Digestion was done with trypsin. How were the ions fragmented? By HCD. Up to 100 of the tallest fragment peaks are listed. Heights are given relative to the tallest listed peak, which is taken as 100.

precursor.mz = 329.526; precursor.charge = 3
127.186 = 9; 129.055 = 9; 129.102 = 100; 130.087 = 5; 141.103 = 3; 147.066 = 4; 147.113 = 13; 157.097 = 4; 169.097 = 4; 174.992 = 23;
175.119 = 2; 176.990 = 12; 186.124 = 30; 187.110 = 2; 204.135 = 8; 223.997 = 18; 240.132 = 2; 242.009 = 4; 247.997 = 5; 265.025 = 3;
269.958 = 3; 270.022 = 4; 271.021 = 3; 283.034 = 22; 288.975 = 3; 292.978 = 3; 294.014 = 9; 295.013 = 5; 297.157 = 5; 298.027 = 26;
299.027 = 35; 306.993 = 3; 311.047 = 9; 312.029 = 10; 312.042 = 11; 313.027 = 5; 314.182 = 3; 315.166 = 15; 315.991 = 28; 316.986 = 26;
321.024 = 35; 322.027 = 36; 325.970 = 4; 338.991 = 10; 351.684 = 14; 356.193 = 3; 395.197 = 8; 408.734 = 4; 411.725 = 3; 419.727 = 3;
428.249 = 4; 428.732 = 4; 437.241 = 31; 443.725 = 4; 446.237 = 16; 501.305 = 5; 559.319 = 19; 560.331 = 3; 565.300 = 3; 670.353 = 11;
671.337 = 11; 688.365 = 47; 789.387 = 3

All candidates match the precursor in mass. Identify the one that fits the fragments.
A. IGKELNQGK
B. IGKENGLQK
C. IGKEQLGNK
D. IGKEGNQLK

Answer A: IGKELNQGK. How many b and y ions does each candidate match? 8 for A, 6 for B, 6 for C and 6 for D.

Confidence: near certain, 99%
What each peak is: {"129.10": "y1-H2O", "688.37": "y6", "437.24": "y8 2+", "186.12": "y2-H2O", "559.32": "y5", "446.24": "y4", "315.17": "y3-NH3", "147.11": "y1", "670.35": "y6-H2O", "671.34": "y6-NH3", "204.14": "y2", "130.09": "y1-NH3", "408.73": "y7 2+", "428.73": "y8-NH3 2+", "428.25": "b4", "314.18": "y3-H2O", "356.19": "LNQ internal", "141.10": "b3-H2O 2+", "411.73": "b8-H2O 2+", "187.11": "y2-NH3"}